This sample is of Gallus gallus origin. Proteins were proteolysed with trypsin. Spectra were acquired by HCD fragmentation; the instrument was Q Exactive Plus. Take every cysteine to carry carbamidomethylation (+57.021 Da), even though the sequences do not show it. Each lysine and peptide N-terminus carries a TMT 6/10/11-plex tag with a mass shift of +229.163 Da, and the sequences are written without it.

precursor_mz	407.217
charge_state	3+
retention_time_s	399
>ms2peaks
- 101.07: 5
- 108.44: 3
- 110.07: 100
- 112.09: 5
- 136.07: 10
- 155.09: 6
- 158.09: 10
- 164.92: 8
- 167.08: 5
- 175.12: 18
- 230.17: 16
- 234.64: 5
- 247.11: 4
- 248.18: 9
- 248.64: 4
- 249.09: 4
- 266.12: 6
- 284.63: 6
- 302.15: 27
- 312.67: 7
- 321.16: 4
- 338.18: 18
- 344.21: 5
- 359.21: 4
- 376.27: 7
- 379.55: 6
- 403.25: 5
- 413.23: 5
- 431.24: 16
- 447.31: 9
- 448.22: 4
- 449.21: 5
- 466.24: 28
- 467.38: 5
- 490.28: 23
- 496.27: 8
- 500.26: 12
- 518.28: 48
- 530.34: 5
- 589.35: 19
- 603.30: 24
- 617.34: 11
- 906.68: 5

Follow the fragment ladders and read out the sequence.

A precursor at m/z 407.217 with charge 3+ means a neutral mass of 1218.629 Da.

Take water plus a proton (19.018) as the start and read the y series from the C-terminus:
y1 175.12: +156.10 = R
y2 338.18: +163.06 = Y
y3 466.24: +128.06 = Q
y4 603.30: +137.06 = H
Difference between MH+ and the last y ion: 616.34 = an open gap

b-ion ladder, read starting at the N-terminus, from a single proton (1.007):
b(n) 344.21: +343.20 = a mass that would fit N, or G + G, after taking off the terminal +229.16
b(n) 431.24: +87.03 = S
b(n) 518.28: +87.04 = S
b(n) 617.34: +99.06 = V

From these steps alone: [343.20]SSVHQYR.

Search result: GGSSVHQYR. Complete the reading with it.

343.20: [+229.1629]-GG, 343.206 by calculation
The peptide's calculated mass is 1218.631 Da.

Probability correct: 99%
Fragment matches:
  101.07 imm. Q
  110.07 imm. H
  112.09 imm. R-NH3
  136.07 imm. Y
  158.09 y(1)-NH3
  175.12 y(1)
  230.17 cleaved tag
  266.12 HQ internal
  302.15 y(4)++
  321.16 y(2)-NH3
  338.18 y(2)
  344.21 b(2)
  403.25 a(3)
  413.23 b(3)-H2O
  431.24 b(3)
  449.21 y(3)-NH3
  466.24 y(3)
  490.28 a(4)
  500.26 b(4)-H2O
  518.28 b(4)
  589.35 a(5)
  603.30 y(4)
  617.34 b(5)